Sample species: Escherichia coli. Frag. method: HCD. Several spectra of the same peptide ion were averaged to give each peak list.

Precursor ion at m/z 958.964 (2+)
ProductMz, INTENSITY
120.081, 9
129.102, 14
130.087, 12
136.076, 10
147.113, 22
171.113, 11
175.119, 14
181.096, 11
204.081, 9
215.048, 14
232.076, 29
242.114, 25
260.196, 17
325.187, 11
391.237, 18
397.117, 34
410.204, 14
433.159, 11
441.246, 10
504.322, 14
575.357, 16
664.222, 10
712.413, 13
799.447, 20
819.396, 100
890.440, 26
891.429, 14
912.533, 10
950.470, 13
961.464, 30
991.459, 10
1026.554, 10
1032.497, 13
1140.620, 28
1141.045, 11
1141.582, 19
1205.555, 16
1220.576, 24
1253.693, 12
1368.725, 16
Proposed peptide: AC(cam)TSEDINNLSHALMLK 0.99
Elemental formula: C79H133N23O28S2 | Theoretical neutral mass: 1915.9132 Da | Matched intensity: 38% | Organism: Escherichia coli | Order not shown by the fragments: A1-C2, T3-E5
Fragment assignments: [(232.076, "b2"), (1140.620, "y10"), (147.113, "y1"), (799.447, "y7"), (391.237, "y3"), (260.196, "y2"), (575.357, "y5"), (1368.725, "y12"), (129.102, "y1-H2O"), (504.322, "y4"), (712.413, "y6"), (1253.693, "y11"), (130.087, "y1-NH3"), (433.159, "internal TSED"), (664.222, "b6"), (912.533, "y8"), (204.081, "a2")]